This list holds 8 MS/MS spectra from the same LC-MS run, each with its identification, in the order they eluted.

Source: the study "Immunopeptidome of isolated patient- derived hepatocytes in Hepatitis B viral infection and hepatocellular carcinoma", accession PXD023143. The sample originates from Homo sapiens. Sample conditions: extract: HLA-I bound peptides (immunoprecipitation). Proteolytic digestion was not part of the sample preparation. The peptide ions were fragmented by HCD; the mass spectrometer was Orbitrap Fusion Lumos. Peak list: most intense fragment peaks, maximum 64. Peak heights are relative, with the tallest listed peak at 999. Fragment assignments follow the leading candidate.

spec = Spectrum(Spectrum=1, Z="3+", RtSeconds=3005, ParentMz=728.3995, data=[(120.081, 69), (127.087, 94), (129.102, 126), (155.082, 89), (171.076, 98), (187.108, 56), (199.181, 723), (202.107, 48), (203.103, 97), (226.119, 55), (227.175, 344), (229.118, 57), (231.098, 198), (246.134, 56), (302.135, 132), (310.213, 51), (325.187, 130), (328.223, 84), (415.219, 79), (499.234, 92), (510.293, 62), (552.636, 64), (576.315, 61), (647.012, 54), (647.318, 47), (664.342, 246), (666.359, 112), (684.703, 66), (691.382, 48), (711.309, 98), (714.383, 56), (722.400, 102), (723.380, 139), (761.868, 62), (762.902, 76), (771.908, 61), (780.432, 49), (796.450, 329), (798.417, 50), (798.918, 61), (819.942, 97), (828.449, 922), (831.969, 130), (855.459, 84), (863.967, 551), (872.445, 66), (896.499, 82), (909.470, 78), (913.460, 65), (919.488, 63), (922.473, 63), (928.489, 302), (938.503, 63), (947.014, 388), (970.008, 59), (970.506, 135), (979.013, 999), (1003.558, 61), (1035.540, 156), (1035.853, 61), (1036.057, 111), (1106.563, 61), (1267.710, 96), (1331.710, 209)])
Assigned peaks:
  199.18 a2
  203.10 internal TE-CO
  227.18 b2
  231.10 internal TE
  302.14 internal TEA
  310.21 b3-H2O
  325.19 internal PLN
  328.22 b3
  415.22 internal LTEA
  510.29 b5-H2O
  666.36 y11^2
  691.38 y12-CH4SO^2
  722.40 prec-H2O^3
  723.38 y12^2
  796.45 y14-CH4SO^2
  819.94 y14-NH3^2
  828.45 y14^2
  831.97 y15-CH4SO^2
  855.46 y15-NH3^2
  863.97 y15^2
  919.49 y16-H2O^2
  928.49 y16^2
  947.01 y17-CH4SO^2
  970.01 y17-H2O^2
  970.51 y17-NH3^2
  979.01 y17^2
  1106.56 y9
  1267.71 y11-CH4SO
  1331.71 y11
Sequence: LLTEAPLNPKANREKM[Oxidation]TQI
Probability: 90%
Precursor error: -0.6 ppm | Backbone bonds with an ion: 7 of 18

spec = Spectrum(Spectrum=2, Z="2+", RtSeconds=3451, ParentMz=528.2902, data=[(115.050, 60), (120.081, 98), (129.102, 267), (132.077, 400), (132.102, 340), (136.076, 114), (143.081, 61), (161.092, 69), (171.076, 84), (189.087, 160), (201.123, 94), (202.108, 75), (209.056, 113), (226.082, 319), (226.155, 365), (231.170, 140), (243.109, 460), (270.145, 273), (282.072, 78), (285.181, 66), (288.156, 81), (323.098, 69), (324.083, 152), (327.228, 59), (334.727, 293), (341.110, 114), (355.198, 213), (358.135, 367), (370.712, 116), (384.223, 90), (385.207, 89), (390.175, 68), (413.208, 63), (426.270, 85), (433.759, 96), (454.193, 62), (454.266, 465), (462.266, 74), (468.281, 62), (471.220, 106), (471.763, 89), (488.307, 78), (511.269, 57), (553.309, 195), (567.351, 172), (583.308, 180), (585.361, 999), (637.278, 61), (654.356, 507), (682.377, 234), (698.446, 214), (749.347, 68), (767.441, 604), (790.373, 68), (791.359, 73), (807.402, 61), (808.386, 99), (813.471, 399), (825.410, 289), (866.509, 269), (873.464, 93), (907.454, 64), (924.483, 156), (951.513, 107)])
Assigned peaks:
  132.10 y1
  226.08 b2-NH3
  231.17 y2
  243.11 b2
  341.11 b3-NH3
  355.20 internal PKE
  358.14 b3
  413.21 b7^2
  454.19 b4-NH3
  454.27 internal DLPK
  462.27 y8-H2O^2
  468.28 internal LPKE
  471.22 b4
  488.31 y4
  567.35 y5-H2O
  585.36 y5
  698.45 y6
  807.40 b7-H2O
  808.39 b7-NH3
  813.47 y7
  825.41 b7
  907.45 b8-NH3
  924.48 b8
Sequence: NQDLPKEVL
Probability: 99%
Precursor error: -0.0 ppm | Backbone bonds with an ion: 6 of 8 | Protein's organism: Homo sapiens

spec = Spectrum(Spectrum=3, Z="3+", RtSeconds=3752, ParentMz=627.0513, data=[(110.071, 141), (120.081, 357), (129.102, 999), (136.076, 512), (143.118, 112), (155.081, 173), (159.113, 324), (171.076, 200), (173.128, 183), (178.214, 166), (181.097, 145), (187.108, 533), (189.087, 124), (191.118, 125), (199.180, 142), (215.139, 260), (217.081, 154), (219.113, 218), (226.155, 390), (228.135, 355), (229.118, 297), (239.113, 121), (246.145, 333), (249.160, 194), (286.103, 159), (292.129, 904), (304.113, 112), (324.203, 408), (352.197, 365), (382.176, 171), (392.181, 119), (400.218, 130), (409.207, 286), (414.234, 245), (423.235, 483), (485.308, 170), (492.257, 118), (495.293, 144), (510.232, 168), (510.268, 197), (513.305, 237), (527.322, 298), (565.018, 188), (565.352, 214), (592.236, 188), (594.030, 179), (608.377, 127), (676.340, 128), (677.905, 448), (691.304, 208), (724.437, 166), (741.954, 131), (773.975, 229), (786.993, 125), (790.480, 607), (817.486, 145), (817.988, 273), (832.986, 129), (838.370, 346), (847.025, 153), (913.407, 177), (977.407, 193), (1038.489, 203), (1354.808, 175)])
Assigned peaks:
  159.11 a2
  187.11 b2
  527.32 y15^3
  565.02 y16^3
  565.35 y16^3 isotope
  677.91 y13^2
  724.44 b14^2
  741.95 y14^2
  773.98 b15^2
  790.48 y15^2
  817.49 b16^2
  817.99 b16^2 isotope
  847.03 y16^2
  1354.81 y13
Sequence: SVLPKPALVASRVEVSKV
Probability: 90%
Precursor error: +1.0 ppm | Backbone bonds with an ion: 7 of 17 | Protein's organism: Homo sapiens

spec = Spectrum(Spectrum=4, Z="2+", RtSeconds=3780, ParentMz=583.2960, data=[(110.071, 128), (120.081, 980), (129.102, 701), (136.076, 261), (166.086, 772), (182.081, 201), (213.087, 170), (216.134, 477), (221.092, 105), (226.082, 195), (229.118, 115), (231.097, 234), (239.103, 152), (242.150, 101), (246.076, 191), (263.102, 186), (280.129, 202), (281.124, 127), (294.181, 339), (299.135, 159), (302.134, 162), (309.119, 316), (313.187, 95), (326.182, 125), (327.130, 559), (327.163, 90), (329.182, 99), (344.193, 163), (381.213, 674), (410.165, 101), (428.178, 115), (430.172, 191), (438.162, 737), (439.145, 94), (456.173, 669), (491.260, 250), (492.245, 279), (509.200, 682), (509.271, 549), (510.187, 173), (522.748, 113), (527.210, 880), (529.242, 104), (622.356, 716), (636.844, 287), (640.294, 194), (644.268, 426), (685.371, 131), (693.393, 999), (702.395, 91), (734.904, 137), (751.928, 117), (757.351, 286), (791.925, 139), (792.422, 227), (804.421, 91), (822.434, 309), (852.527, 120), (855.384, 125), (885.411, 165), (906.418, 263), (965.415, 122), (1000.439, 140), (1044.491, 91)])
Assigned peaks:
  120.08 immonium F
  166.09 y1
  213.09 internal TE-H2O
  216.13 internal SK
  226.08 b2-NH3
  231.10 internal TE
  242.15 internal LQ
  294.18 y2
  302.13 internal TEA
  313.19 internal ALQ
  326.18 internal QSK-H2O
  327.13 b3-NH3
  329.18 internal LQS
  344.19 internal QSK
  381.21 y3
  456.17 b4-NH3
  491.26 y4-H2O
  492.25 y4-NH3
  509.27 y4
  527.21 b5-NH3
  622.36 y5
  640.29 b6-NH3
  693.39 y6
  804.42 y7-H2O
  822.43 y7
  855.38 b8-NH3
Sequence: QNTEALQSKF
Probability: 99%
Precursor error: -0.0 ppm | Backbone bonds with an ion: 7 of 9 | Protein's organism: Homo sapiens

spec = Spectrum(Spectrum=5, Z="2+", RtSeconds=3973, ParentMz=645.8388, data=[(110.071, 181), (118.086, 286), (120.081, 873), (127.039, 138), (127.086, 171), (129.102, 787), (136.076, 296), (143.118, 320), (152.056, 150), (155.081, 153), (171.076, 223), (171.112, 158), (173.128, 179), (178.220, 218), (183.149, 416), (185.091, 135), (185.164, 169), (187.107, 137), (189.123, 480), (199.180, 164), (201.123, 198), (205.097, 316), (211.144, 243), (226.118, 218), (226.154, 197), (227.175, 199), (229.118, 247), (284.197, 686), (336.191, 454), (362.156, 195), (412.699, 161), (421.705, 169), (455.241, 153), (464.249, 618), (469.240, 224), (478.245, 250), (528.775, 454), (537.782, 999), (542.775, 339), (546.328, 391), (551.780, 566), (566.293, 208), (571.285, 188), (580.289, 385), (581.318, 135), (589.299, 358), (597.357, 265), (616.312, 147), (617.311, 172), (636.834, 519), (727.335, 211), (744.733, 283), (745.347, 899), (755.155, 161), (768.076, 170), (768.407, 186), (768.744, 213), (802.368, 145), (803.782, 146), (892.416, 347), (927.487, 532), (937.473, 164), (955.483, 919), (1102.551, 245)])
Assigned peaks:
  120.08 immonium F
  171.11 y2-H2O
  189.12 y2
  336.19 y3
  412.70 b7-H2O^2
  421.71 b7^2
  469.24 b8-H2O^2
  478.25 b8^2
  542.78 b9-H2O^2
  546.33 y5
  551.78 b9^2
  571.29 b10-H2O^2
  580.29 b10^2
  581.32 y10^2
  636.83 prec-H2O^2
  727.34 b6-H2O
  745.35 b6
  927.49 a8
  937.47 b8-H2O
  955.48 b8
  1102.55 b9
Sequence: ESDRKEPLFGI
Probability: 99%
Precursor error: +1.1 ppm | Backbone bonds with an ion: 6 of 10 | Protein's organism: Homo sapiens

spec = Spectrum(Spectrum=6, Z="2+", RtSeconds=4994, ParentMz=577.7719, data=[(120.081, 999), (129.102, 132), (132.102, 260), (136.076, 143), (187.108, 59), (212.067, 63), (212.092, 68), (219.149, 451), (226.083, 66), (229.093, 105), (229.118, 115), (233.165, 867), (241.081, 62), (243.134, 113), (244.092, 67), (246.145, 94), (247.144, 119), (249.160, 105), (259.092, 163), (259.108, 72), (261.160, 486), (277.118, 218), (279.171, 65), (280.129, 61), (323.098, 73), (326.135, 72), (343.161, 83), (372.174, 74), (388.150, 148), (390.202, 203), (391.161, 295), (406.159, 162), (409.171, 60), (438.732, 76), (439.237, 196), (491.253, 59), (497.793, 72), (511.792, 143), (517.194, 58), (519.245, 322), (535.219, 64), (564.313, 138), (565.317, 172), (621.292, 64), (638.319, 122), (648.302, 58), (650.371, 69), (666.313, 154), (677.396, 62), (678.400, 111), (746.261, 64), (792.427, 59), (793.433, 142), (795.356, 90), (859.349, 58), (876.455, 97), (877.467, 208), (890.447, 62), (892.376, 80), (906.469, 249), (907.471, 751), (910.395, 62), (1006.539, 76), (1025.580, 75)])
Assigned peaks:
  120.08 immonium F
  132.10 y1
  229.12 y2-NH3
  233.17 a2
  246.15 y2
  261.16 b2
  343.16 y3-NH3
  372.17 internal LEE
  388.15 internal EEF-H2O
  390.20 b3
  391.16 internal FEN
  406.16 internal EEF
  491.25 a4
  519.25 b4
  638.32 a5
  648.30 b5-H2O
  666.31 b5
  795.36 b6
  892.38 b7-NH3
Sequence: FLEEFENNL
Probability: 99%
Precursor error: +0.1 ppm | Backbone bonds with an ion: 7 of 8 | Protein's organism: Homo sapiens

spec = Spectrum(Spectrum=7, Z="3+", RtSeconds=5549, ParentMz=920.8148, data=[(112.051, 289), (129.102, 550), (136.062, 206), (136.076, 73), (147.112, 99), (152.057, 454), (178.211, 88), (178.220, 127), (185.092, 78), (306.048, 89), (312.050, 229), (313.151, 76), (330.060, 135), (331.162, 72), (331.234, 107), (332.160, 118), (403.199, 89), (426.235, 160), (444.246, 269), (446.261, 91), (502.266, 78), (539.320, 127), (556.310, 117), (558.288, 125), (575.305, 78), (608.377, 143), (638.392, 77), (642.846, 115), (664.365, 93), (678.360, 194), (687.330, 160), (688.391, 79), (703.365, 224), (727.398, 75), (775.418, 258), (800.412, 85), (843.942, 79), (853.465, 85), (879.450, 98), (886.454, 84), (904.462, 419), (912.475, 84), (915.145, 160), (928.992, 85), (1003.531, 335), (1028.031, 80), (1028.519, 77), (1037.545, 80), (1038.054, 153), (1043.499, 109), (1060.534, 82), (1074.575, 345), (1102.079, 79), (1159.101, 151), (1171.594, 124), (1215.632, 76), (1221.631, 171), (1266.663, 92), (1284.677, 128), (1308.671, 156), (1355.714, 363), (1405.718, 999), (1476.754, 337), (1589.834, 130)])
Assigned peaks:
  129.10 y1-H2O
  147.11 y1
  185.09 internal PS
  313.15 b3-H2O
  331.16 b3
  331.23 y3
  332.16 internal PSF
  403.20 internal APSF
  426.24 b4-H2O
  444.25 b4
  446.26 y4
  502.27 y9^2
  558.29 b5
  575.31 y5
  642.85 b11^2
  678.36 b12^2
  687.33 b6
  688.39 y6
  703.37 y13^2
  775.42 y7
  800.41 b7
  843.94 b15^2
  853.47 y23^3
  879.45 b16^2
  886.45 y8-H2O
  904.46 y8
  915.15 prec-NH3^3
  928.99 b17^2
  1003.53 y9
  1028.03 b19-H2O^2
  1028.52 b19-NH3^2
  1037.55 y19^2
  1038.05 y19^2 isotope
  1043.50 b9
  1074.58 y10
  1102.08 y20^2
  1159.10 y21^2
  1171.59 b10
  1215.63 y22^2
  1221.63 y11
  1266.66 b11-H2O
  1284.68 b11
  1308.67 y12
  1355.71 b12
  1405.72 y13
  1476.75 y14
  1589.83 y15
Sequence: SDKLNEINEKIAPSFAVESIEDALK
Probability: 90%
Precursor error: -0.1 ppm | Backbone bonds with an ion: 21 of 24

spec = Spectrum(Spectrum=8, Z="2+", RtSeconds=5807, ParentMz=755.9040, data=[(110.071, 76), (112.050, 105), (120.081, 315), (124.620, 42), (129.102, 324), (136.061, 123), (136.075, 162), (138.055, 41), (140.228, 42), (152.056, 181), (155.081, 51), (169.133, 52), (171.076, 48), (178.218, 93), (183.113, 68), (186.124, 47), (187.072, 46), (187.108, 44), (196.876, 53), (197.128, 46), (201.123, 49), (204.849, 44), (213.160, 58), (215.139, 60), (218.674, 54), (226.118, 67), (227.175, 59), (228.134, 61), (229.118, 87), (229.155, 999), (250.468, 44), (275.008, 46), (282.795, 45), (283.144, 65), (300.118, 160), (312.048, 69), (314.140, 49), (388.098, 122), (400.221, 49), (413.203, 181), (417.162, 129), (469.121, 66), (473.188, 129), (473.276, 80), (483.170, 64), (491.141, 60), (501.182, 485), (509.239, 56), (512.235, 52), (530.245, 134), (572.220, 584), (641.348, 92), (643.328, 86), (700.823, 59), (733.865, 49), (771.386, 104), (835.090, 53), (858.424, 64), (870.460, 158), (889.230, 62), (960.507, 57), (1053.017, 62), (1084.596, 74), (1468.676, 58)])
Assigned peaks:
  229.16 y2
  300.12 internal PSD
  413.20 internal PSDI
  417.16 b4
  512.24 b5-H2O
  530.25 b5
  641.35 y6
  643.33 b6
  771.39 b7
  870.46 b8
Sequence: SEEALIQVPSDIPL
Probability: 90%
Precursor error: +0.5 ppm | Backbone bonds with an ion: 6 of 13 | Protein's organism: Homo sapiens